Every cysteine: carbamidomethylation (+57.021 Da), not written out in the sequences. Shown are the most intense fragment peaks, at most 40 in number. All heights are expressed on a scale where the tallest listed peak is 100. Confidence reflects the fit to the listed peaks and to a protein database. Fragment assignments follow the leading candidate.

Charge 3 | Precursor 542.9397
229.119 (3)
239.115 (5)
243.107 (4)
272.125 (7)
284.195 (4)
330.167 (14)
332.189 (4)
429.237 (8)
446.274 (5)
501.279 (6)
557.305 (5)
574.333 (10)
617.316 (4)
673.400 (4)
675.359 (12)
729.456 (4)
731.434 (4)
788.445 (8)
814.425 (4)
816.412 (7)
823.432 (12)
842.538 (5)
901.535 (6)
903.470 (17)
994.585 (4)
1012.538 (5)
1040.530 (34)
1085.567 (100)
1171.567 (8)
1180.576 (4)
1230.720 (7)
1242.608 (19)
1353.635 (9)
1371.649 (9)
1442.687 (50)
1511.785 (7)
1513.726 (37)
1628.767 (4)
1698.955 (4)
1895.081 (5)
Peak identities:
229.119 internal DI
272.125 internal AAE
675.359 y5
788.445 y6
903.470 y7
1040.530 y8
1171.567 y9
1242.608 y10
1353.635 y11-H2O
1371.649 y11
1442.687 y12
1513.726 y13
Candidates:
1. LAAEAMHDISHYLR 99%
Modifications: none
Formula: C71H111N21O21S
Precursor mass error: -0.7 ppm
Bonds covered: 9 of 13
From protein: Fumarate hydratase class I (fumB, A0ABY3Z0A9)
Location: 48-61
Taxon: Streptomyces rimosus
Order not fixed by the main ion series: S10-R14

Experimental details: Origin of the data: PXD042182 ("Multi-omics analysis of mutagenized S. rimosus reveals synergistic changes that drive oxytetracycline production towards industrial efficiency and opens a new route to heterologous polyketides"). The sample originates from Streptomyces rimosus subsp. rimosus. The sample: material: cells. Digested with trypsin. Tandem mass spectra were obtained on Q Exactive HF. Charge deconvolution was applied to those fragments whose charge was readable.